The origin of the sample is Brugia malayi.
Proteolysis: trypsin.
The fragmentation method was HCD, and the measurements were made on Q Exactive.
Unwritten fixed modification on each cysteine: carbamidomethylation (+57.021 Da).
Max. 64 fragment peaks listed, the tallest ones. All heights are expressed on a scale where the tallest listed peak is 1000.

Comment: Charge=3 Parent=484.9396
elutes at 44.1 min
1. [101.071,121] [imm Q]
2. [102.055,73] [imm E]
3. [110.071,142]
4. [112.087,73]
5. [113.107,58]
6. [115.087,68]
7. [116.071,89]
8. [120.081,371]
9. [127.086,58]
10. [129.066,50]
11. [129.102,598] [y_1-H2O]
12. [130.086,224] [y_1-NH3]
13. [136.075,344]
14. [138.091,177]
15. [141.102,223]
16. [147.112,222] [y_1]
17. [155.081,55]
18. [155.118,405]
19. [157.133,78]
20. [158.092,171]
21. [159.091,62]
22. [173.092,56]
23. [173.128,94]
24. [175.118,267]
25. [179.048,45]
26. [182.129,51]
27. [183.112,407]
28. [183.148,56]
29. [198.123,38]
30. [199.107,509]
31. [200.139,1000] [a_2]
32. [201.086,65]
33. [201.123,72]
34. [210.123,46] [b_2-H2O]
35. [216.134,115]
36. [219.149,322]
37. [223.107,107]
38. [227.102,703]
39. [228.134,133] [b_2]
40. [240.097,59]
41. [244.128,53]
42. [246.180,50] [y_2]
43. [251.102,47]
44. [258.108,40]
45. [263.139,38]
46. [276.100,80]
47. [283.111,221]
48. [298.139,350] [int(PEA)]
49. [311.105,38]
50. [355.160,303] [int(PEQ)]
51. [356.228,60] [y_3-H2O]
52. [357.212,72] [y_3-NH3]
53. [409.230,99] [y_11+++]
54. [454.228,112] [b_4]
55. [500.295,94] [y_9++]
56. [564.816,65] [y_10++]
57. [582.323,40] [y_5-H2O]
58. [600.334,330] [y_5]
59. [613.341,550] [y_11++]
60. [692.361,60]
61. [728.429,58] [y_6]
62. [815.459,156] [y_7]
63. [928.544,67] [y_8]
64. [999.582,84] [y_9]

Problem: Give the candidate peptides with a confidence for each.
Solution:
* NLPEALSKPEQVK, probability 0.99